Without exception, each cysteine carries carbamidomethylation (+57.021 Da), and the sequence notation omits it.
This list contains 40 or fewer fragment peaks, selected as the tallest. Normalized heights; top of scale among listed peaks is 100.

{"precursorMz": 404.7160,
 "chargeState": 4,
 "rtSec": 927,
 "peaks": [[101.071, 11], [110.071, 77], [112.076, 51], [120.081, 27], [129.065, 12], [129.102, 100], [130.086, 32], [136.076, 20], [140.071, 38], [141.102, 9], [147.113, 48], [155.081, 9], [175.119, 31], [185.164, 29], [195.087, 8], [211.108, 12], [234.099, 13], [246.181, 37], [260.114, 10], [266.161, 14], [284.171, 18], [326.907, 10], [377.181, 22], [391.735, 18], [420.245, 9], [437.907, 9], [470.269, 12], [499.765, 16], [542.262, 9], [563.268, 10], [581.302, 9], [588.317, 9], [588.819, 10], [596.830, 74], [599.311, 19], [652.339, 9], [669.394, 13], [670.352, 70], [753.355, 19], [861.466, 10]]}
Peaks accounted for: {"y1": 175.119, "y7++": 391.735, "y8++": 420.245, "y12++": 596.830, "b2": 129.065, "y12-NH3++": 588.317, "a2": 101.071, "imm H": 110.071, "y12-NH3++ M+1": 588.819}
Likeliest peptide: GAGTHPANAGPGPLSRR
ID confidence: 0.90
Lower-ranked matches: none in contention
Modifications: none
Formula: C67H110N26O21
Calculated mass: 1614.8339 Da
Residues the ladder does not order: G1-A2, G3-H5, P6-A9, P11-R16

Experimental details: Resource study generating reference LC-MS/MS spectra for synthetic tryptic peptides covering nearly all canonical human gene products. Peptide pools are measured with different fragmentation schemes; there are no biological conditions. Recorded for this sample: run type: standard. The fragmentation method was HCD. These are synthetic peptides, not a digest.